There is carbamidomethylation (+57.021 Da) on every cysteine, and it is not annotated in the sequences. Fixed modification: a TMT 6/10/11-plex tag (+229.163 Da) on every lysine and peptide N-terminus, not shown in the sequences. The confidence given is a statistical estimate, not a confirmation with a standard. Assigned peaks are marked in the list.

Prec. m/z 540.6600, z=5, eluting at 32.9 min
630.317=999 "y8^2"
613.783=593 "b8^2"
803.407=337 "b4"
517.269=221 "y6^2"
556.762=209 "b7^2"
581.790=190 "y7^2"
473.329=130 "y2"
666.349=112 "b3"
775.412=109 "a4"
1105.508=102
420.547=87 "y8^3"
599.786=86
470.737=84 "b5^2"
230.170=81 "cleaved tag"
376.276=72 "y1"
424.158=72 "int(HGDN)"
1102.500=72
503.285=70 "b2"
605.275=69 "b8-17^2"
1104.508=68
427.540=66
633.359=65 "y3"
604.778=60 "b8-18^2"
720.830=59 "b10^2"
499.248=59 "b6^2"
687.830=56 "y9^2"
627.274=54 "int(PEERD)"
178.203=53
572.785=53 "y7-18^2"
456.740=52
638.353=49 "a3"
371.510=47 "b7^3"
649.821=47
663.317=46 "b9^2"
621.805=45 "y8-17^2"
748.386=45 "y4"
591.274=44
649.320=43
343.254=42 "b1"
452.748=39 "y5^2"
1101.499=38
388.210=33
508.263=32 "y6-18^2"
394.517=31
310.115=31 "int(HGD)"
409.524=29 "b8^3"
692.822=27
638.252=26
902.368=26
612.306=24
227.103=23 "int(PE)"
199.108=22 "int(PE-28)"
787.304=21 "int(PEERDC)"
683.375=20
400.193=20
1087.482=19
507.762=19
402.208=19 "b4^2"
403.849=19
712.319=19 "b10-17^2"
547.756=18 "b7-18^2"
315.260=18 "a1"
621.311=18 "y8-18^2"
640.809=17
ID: ICYHHGDNVDPEERDCPK
Confidence: near certain, 99%
Mods: only the fixed ones
Chemical formula: C108[13C]8H177N31[15N]2O37S2
Share of listed intensity explained: 82%
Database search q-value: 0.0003
Organism: Mus musculus
Observed mass: 2698.264 Da

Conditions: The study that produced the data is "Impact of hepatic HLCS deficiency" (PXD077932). Species: Mus musculus. Sample details: run type: fraction series; material: liver; genotype: Hlcs floxed; time: 24 h fasted; tmt mix: eGFP-injected control and iCre-injected Hlcs liver knockout; fraction: 17. The sample was digested using trypsin. The instrument in this experiment was Orbitrap Fusion Lumos; ions were fragmented by HCD.